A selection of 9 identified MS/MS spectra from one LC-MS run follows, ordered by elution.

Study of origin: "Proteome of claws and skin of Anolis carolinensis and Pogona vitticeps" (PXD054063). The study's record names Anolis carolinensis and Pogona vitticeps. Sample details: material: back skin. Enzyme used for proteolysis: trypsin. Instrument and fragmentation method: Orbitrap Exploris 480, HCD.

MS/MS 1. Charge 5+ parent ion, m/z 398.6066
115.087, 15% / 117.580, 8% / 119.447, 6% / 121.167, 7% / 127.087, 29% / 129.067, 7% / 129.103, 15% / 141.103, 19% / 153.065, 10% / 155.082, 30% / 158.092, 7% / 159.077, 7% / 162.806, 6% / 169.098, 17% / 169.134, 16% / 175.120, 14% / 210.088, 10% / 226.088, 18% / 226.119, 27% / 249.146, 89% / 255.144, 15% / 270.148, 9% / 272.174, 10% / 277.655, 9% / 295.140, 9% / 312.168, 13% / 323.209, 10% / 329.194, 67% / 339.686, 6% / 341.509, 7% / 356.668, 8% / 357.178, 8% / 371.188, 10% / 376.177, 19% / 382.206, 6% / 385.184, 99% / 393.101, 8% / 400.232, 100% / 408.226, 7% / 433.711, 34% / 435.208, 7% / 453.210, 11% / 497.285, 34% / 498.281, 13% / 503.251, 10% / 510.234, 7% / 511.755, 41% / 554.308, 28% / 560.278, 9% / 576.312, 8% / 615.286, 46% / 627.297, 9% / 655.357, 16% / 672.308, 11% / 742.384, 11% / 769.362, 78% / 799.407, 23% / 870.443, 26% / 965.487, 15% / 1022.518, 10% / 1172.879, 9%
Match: TGNRGEPGPVGPAGSTGPAGPR
Match probability: 0.99
Formula: C82H133N29O29
Theoretical neutral mass: 1987.9824 Da
Mass error: +7.1 ppm
Explained intensity: 78%
From protein: Collagen alpha-2(I) chain (COL1A2, A0ABM5GML4)
Location: 956-977
Protein's organism: Pogona vitticeps
Ions assigned:
- y1, 175.120
- y2, 272.174
- y3, 329.194
- y4, 400.232
- y5, 497.285
- y5++, 249.146
- y6, 554.308
- y6++, 277.655
- y7, 655.357
- y8, 742.384
- y9, 799.407
- y10, 870.443
- b2, 159.077
- b6, 615.286
- b8, 769.362
- b8++, 385.184
- b9++, 433.711
- b10, 965.487
- b11, 1022.518
- b11++, 511.755
- b12++, 560.278
- y1-NH3, 158.092
- y2-NH3, 255.144
- y3-NH3, 312.168
- b8-H2O++, 376.177
- PG-CO internal, 127.087
- AG internal, 129.067
- PA-CO internal, 141.103
- PG internal, 155.082
- PA internal, 169.098
- GPA internal, 226.119
- PGPVG internal, 408.226

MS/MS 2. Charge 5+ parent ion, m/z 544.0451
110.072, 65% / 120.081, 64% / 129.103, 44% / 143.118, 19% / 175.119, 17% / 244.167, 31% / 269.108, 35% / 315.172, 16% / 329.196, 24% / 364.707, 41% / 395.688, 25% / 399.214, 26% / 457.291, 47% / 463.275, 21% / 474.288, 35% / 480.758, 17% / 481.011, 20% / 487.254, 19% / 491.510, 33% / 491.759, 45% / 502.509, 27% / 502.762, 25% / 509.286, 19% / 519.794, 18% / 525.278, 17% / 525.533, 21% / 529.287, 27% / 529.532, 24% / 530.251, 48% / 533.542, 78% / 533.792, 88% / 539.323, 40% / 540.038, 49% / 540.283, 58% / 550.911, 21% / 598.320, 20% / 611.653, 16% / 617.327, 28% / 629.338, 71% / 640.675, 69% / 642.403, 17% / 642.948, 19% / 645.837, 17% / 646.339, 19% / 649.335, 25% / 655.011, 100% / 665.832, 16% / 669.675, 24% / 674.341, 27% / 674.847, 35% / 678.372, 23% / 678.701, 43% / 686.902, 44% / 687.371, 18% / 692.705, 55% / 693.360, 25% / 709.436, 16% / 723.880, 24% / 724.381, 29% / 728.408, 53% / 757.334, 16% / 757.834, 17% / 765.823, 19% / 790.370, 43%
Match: MHKPESC[+57.0215]SDGRVEHFEPYMSHR
Match probability: 0.90
Formula: C114H170N36O36S3
Theoretical neutral mass: 2715.1741 Da
Mass error: +5.5 ppm
Explained intensity: 19%
From protein: Alpha-2-macroglobulin-like (LOC110091340, A0ABM5FGL5)
Location: 692-713
Protein's organism: Pogona vitticeps
Ions assigned:
- y1, 175.119
- y3, 399.214
- y4, 530.251
- y6, 790.370
- y6++, 395.688
- b2, 269.108
- b13++, 757.334
- b14+++, 550.911
- b16+++, 642.948
- imm(H), 110.072
- imm(F), 120.081
- b13++ isotope, 757.834

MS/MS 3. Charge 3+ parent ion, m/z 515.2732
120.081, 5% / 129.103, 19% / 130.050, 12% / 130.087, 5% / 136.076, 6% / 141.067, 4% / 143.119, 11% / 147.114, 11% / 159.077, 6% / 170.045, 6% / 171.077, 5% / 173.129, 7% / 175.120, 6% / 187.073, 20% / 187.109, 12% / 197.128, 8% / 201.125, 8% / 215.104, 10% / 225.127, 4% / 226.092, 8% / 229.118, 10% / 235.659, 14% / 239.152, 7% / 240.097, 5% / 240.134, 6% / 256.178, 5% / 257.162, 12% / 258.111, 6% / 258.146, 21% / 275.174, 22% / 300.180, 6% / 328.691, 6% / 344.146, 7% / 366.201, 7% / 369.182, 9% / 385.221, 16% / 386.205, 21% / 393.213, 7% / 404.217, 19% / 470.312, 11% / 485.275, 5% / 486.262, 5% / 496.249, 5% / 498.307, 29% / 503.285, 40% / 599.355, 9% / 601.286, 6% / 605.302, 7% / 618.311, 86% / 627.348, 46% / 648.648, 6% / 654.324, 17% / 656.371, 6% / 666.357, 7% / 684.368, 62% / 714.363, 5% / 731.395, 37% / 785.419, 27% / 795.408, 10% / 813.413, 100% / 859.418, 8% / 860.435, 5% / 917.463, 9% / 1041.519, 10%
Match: VRELEGELDVEQK
Match probability: 0.99
Formula: C65H110N18O25
Theoretical neutral mass: 1542.7890 Da
Mass error: +5.7 ppm
Explained intensity: 82%
Ions assigned:
- y1, 147.114
- y2, 275.174
- y3, 404.217
- y4, 503.285
- y5, 618.311
- y6, 731.395
- y6++, 366.201
- y7, 860.435
- y8, 917.463
- b2, 256.178
- b3, 385.221
- b4, 498.307
- b5, 627.348
- b6, 684.368
- b7, 813.413
- b9, 1041.519
- y1-H2O, 129.103
- y1-NH3, 130.087
- y2-H2O, 257.162
- y2-NH3, 258.146
- y3-H2O, 386.205
- y4-H2O, 485.275
- y4-NH3, 486.262
- y5-NH3, 601.286
- y6-NH3, 714.363
- b2-NH3, 239.152
- b2-NH3++, 120.081
- b6-H2O, 666.357
- b7-H2O, 795.408
- a4, 470.312
- a5, 599.355
- a6, 656.371
- a7, 785.419
- EG-CO internal, 159.077
- EG internal, 187.073
- DV-CO internal, 187.109
- LD-CO internal, 201.125
- DV internal, 215.104
- LD internal, 229.118
- EQ-H2O internal, 240.097
- EQ internal, 258.111
- DVE internal, 344.146

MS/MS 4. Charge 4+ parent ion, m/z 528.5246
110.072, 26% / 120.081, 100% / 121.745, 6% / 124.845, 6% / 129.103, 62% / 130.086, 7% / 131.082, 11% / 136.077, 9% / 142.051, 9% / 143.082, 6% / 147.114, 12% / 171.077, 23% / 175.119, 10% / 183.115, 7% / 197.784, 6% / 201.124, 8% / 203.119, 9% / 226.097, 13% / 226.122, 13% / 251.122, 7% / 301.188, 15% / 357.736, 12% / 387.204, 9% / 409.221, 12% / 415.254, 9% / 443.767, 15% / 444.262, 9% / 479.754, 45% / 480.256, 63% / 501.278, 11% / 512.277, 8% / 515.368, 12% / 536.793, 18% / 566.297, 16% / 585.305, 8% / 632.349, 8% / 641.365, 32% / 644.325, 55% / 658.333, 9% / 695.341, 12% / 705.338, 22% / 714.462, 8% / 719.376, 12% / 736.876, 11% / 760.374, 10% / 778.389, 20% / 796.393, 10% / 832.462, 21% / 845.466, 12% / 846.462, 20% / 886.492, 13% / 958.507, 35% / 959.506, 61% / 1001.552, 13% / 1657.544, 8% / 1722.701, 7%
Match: GTIHPASNFNADGDAQVLRK
Match probability: 0.90
Formula: C90H143N29O30
Theoretical neutral mass: 2110.0556 Da
Mass error: +6.5 ppm
Explained intensity: 36%
From protein: Annexin (ANXA6, A0A6J0UY67)
Location: 355-374
Protein's organism: Pogona vitticeps
Ions assigned:
- y1, 147.114
- y4, 515.368
- y6, 714.462
- y6++, 357.736
- y7++, 415.254
- y8++, 443.767
- y9, 1001.552
- y9++, 501.278
- y10++, 536.793
- b4, 409.221
- b8, 778.389
- y1-H2O, 129.103
- y1-NH3, 130.086
- y11-NH3++, 585.305
- b8-H2O, 760.374
- a2, 131.082
- imm(H), 110.072
- imm(F), 120.081

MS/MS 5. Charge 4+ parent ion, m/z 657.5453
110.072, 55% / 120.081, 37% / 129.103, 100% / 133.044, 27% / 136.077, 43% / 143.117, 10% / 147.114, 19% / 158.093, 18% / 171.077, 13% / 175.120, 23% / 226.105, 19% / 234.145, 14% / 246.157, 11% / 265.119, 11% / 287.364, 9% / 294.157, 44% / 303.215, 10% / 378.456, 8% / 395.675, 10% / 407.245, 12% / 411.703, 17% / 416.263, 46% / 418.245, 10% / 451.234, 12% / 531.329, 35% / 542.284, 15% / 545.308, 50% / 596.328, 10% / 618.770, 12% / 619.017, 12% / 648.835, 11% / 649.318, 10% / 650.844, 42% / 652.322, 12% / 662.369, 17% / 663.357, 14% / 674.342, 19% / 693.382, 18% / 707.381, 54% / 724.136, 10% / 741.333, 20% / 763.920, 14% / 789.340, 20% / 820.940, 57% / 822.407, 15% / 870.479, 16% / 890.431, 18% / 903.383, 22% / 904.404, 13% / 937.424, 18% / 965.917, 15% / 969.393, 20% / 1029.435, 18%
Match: VGHIYEEC[+57.0215]C[+57.0215]RGDTLDC[+57.0215]MLDRK
Match probability: 0.99
Formula: C106H171N33O37S4
Theoretical neutral mass: 2626.1396 Da
Mass error: +4.7 ppm
Explained intensity: 41%
From protein: Alpha-fetoprotein-like (LOC110089918, A0A6J0V7Y0)
Location: 265-285
Protein's organism: Pogona vitticeps
Ions assigned:
- y1, 147.114
- y2, 303.215
- y3, 418.245
- y4, 531.329
- y5, 662.369
- y6, 822.407
- y6++, 411.703
- y7, 937.424
- y16++, 1029.435
- b3, 294.157
- b4, 407.245
- b13++, 789.340
- b15++, 903.383
- a2, 129.103
- imm(H), 110.072
- imm(C(cam)), 133.044
- imm(Y), 136.077

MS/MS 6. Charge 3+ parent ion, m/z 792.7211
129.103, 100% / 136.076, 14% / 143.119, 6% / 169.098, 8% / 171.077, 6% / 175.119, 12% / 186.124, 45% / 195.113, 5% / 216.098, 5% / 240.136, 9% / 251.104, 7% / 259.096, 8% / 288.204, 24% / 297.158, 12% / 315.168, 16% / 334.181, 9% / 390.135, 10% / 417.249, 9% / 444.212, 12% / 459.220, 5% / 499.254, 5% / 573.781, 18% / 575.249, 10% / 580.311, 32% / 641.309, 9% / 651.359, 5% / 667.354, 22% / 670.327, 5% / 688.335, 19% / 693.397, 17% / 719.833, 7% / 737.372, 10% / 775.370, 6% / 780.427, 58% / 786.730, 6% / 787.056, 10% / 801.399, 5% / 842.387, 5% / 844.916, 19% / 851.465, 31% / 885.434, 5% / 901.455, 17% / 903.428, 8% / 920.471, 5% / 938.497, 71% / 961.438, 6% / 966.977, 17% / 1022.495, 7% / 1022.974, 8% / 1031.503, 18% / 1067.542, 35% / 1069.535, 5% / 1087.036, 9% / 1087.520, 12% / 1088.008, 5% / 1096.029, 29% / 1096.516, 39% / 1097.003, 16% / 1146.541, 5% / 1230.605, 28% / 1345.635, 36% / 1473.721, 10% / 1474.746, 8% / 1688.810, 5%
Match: GKEEMLSQKDYESASLYEIR
Match probability: 0.99
Formula: C102H162N26O37S
Theoretical neutral mass: 2375.1315 Da
Mass error: +4.2 ppm
Explained intensity: 68%
From protein: Alpha-actinin-3 (ACTN3, A0A6J0V847)
Location: 421-440
Protein's organism: Pogona vitticeps
Ions assigned:
- y1, 175.119
- y2, 288.204
- y3, 417.249
- y4, 580.311
- y5, 693.397
- y6, 780.427
- y7, 851.465
- y8, 938.497
- y9, 1067.542
- y10, 1230.605
- y11, 1345.635
- y12, 1473.721
- y12++, 737.372
- y13++, 801.399
- y14, 1688.810
- y14++, 844.916
- y15++, 901.455
- y16++, 966.977
- y18++, 1096.029
- b2, 186.124
- b3, 315.168
- b4, 444.212
- b5, 575.249
- b6, 688.335
- b7, 775.370
- b8, 903.428
- b10, 1146.541
- b10++, 573.781
- b12++, 719.833
- b15++, 842.387
- y17-H2O++, 1022.495
- y17-NH3++, 1022.974
- b2-NH3, 169.098
- b3-H2O, 297.158
- b6-H2O, 670.327
- SQ internal, 216.098
- EE internal, 259.096
- EEM internal, 390.135
- SQKD internal, 459.220
- imm(Y), 136.076

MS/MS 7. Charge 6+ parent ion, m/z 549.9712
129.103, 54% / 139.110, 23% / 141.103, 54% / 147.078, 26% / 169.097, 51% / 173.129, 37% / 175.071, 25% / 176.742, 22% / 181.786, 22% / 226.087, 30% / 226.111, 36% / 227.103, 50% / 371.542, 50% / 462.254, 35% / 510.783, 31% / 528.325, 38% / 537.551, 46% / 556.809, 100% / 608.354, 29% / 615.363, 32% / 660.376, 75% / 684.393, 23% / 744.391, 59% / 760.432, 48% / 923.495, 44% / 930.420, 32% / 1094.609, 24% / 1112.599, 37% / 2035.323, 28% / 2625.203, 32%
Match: SSITLHVNAPEPPEIVKELQPATVESGKPAR
Match probability: 0.90
Formula: C145H240N40O47
Theoretical neutral mass: 3293.7620 Da
Mass error: +6.5 ppm
Explained intensity: 57%
From protein: Titin (TTN, A0ABM5EUM0)
Location: 3173-3203
Protein's organism: Pogona vitticeps
Ions assigned:
- y5, 528.325
- y6, 615.363
- y7, 744.391
- y11, 1112.599
- y11++, 556.809
- y11+++, 371.542
- y17+++, 608.354
- b2, 175.071
- b9, 923.495
- b9++, 462.254
- b10++, 510.783
- y11-H2O, 1094.609
- a2, 147.078
- AP-CO internal, 141.103
- AP internal, 169.097
- PE internal, 227.103

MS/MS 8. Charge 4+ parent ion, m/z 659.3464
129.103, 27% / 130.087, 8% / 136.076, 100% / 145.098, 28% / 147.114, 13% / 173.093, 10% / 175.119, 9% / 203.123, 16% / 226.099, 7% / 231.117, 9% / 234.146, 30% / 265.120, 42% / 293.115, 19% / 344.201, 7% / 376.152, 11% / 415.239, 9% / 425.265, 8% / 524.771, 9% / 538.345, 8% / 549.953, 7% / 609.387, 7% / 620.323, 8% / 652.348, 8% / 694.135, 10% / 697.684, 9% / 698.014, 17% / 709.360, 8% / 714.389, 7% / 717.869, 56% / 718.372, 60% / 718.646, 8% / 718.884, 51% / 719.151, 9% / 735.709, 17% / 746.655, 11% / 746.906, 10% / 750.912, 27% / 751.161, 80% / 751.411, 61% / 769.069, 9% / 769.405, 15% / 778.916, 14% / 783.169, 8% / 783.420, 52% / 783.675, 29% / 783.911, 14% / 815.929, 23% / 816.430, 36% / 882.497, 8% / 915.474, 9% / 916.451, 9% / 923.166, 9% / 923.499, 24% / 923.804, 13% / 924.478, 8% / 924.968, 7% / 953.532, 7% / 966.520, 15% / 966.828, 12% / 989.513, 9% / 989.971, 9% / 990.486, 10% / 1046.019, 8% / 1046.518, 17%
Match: MVLALPYDTPVPGYRNNIVNTMR
Match probability: 0.90
Formula: C117H188N32O33S2
Theoretical neutral mass: 2633.3458 Da
Mass error: +4.1 ppm
Explained intensity: 29%
From protein: Alpha-1,4 glucan phosphorylase (PYGM, A0A6J0UG01)
Location: 221-243
Protein's organism: Pogona vitticeps
Ions assigned:
- y1, 175.119
- y5, 620.323
- y12++, 717.869
- y14++, 815.929
- b2, 231.117
- b3, 344.201
- b4, 415.239
- y12-NH3++, 709.360
- a2, 203.123
- PYD internal, 376.152
- imm(Y), 136.076
- y12++ isotope, 718.372
- y14++ isotope, 816.430

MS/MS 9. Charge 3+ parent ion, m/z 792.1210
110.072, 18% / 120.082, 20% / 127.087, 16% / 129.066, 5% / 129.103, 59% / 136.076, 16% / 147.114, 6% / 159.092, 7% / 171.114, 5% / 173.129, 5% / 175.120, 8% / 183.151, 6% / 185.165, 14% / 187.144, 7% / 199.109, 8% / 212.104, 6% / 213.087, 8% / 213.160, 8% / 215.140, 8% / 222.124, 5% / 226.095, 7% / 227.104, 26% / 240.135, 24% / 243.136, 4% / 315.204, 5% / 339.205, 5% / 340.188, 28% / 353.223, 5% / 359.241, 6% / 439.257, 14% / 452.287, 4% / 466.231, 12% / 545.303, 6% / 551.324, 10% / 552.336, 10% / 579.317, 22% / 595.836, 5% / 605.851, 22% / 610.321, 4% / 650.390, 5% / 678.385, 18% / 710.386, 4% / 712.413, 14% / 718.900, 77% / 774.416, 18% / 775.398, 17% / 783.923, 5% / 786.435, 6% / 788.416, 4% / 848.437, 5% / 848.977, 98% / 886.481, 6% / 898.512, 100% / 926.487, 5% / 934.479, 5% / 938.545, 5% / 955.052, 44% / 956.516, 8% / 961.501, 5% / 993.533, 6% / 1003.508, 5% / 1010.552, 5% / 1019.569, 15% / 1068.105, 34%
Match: [-17.0265]-QKPEIVLFPEPARVLEGEIAR
Match probability: 0.90
Formula: C109H176N28O31
Theoretical neutral mass: 2373.3056 Da
Mass error: +15.0 ppm
Explained intensity: 68%
From protein: Titin (TTN, A0ABM5EUM0)
Location: 1786-1806
Protein's organism: Pogona vitticeps
Ions assigned:
- y1, 175.120
- y3, 359.241
- y5, 545.303
- y11++, 605.851
- y13++, 718.900
- y15++, 848.977
- y16++, 898.512
- y17++, 955.052
- y18++, 1019.569
- y19++, 1068.105
- b2, 240.135
- b4, 466.231
- b5, 579.317
- b6, 678.385
- b8, 938.545
- y13-NH3++, 710.386
- y14-NH3++, 783.923
- b2-H2O, 222.124
- a5, 551.324
- a6, 650.390
- parent-NH3+++, 786.435
- IV-CO internal, 185.165
- PE-CO internal, 199.109
- IV internal, 213.160
- EI-CO internal, 215.140
- PE internal, 227.104
- EI internal, 243.136
- PEI internal, 340.188
- PEIV internal, 439.257
- imm(F), 120.082